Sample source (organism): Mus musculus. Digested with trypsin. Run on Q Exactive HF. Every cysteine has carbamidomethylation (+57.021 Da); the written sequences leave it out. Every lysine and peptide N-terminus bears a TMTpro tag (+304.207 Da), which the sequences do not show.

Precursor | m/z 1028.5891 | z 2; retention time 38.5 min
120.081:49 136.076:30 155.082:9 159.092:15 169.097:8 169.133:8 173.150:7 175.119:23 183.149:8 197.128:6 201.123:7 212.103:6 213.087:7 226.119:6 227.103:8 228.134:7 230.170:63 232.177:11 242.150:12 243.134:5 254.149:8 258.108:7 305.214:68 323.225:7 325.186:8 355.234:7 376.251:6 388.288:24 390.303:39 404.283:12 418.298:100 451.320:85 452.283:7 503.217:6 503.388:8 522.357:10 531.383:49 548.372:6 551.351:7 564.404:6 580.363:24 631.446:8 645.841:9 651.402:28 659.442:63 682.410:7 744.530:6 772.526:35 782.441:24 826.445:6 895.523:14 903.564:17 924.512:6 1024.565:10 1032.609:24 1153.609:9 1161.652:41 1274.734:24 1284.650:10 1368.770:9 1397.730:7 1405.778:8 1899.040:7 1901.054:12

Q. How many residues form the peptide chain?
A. Residue count: 12.

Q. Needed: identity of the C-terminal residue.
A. K = lysine.

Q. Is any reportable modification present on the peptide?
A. No, there is none to report.

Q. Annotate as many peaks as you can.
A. 451.320 y1; 580.363 y2; 651.402 y3; 782.441 y4; 895.523 y5; 1024.565 y6; 1153.609 y7; 1284.650 y8; 1397.730 y9; 418.298 b1; 531.383 b2; 659.442 b3; 772.526 b4; 903.564 b5; 1032.609 b6; 1161.652 b7; 1274.734 b8; 1405.778 b9; 390.303 a1; 503.388 a2; 631.446 a3; 744.530 a4; 242.150 internal-IQ; 243.134 internal-EI; 355.234 internal-IQL; 503.217 internal-LMEE; 305.214 whole tag

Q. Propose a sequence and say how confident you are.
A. LIQLMEEIMAEK [high, 99%]

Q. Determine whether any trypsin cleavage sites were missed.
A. It has none.